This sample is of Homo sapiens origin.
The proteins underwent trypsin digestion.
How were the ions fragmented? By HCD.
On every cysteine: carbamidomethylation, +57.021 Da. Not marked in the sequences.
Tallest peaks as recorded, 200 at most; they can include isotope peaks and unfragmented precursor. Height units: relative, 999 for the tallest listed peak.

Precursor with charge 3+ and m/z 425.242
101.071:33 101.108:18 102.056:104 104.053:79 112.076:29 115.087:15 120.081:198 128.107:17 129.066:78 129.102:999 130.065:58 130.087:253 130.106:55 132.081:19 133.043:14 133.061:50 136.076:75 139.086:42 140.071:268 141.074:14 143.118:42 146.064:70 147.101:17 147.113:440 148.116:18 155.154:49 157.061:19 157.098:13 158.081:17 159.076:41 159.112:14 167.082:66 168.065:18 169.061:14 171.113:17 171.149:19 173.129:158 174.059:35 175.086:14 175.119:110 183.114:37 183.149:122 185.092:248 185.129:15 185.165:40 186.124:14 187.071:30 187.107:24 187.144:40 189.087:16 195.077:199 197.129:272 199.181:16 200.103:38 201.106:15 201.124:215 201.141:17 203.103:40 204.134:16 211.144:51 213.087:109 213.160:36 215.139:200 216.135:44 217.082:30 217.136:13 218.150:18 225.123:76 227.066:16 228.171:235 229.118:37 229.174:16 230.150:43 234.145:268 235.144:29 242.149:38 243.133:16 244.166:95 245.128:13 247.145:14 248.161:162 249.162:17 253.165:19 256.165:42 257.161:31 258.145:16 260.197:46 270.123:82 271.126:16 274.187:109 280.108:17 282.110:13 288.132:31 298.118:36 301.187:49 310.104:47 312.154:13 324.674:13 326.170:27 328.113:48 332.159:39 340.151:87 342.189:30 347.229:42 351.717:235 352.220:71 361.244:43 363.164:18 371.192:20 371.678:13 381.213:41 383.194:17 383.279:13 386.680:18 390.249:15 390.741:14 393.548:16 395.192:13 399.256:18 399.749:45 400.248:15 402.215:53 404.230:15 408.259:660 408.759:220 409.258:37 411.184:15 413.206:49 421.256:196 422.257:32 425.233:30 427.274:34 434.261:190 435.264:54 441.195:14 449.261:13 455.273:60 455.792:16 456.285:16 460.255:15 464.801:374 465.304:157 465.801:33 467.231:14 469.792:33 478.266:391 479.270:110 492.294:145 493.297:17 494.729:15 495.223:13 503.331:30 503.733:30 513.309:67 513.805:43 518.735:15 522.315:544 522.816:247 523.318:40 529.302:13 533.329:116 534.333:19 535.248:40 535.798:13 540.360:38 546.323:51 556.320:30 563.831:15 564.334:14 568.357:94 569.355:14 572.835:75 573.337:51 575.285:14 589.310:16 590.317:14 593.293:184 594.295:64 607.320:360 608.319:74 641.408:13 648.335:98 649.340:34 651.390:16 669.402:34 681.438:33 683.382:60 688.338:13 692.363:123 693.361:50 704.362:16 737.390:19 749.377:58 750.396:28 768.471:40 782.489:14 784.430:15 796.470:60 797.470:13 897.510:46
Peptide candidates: {"ETDLLRGQLTK": 0.99}
Chemical formula: C54H96N16O19 | Theoretical neutral mass: 1272.7038 Da | From protein: FK506-binding protein 15 (FKBP15, Q5T1M5) | Location: 679-689 | Protein's organism: Homo sapiens | Measured neutral mass: 1272.704 Da | Order not shown by the fragments: G7-Q8
Annotated peaks:
m/z 147.113: y1 +K
m/z 248.161: y2 +T
m/z 361.244: y3 +L
m/z 546.323: y5 +GQ
m/z 351.717: y6++ +R
m/z 408.259: y7++ +L
m/z 464.801: y8++ +L
m/z 522.315: y9++ +D
m/z 572.835: y10++ +T
m/z 129.102: y1-H2O
m/z 130.087: y1-NH3
m/z 230.150: y2-H2O
m/z 529.302: y5-NH3
m/z 399.256: y7-H2O++
m/z 399.749: y7-NH3++
m/z 455.792: y8-H2O++
m/z 456.285: y8-NH3++
m/z 513.309: y9-H2O++
m/z 563.831: y10-H2O++
m/z 213.087: b2-H2O
m/z 328.113: b3-H2O
m/z 441.195: b4-H2O
m/z 102.056: a1
m/z 203.103: a2
m/z 342.189: RGQ internal
m/z 383.279: LLR internal
m/z 455.273: LRGQ internal
m/z 101.071: imm Q
m/z 101.108: imm K
m/z 130.106: y1-H2O iso1
m/z 148.116: y1 iso1
m/z 249.162: y2 iso1
m/z 352.220: y6++ iso1
m/z 400.248: y7-NH3++ iso1
m/z 408.759: y7++ iso1
m/z 409.258: y7++ iso2
m/z 465.304: y8++ iso1
m/z 465.801: y8++ iso2
m/z 522.816: y9++ iso1
m/z 523.318: y9++ iso2
m/z 564.334: y10-H2O++ iso1
m/z 573.337: y10++ iso1